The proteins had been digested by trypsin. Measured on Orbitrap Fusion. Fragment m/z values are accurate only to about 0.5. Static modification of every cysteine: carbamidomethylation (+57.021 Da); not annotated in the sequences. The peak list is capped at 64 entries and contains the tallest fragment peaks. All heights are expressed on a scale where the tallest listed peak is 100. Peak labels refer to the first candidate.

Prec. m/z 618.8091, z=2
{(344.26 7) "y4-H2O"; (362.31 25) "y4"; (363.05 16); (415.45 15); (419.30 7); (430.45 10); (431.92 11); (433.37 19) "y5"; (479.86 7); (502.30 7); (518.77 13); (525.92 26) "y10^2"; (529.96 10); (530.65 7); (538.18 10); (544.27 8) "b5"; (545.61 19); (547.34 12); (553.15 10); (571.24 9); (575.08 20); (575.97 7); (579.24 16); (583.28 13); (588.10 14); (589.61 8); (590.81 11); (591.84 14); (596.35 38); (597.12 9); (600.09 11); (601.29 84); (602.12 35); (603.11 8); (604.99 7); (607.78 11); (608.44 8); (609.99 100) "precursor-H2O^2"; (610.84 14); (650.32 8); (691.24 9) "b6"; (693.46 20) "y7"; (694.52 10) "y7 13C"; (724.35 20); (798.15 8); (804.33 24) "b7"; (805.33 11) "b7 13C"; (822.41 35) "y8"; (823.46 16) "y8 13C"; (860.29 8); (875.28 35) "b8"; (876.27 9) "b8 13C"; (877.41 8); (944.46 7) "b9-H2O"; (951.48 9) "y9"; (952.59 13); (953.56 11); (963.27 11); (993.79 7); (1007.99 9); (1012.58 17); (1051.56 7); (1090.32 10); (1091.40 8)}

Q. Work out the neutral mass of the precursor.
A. 1235.604 Da; that is (m/z − 1.00728) times 2.

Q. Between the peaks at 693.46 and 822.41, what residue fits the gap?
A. Peak-to-peak difference 128.95; matches glutamate (E), residue mass 129.04.

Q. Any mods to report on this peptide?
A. Nope.

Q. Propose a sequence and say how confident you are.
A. ADVEEFLASGAK (99%)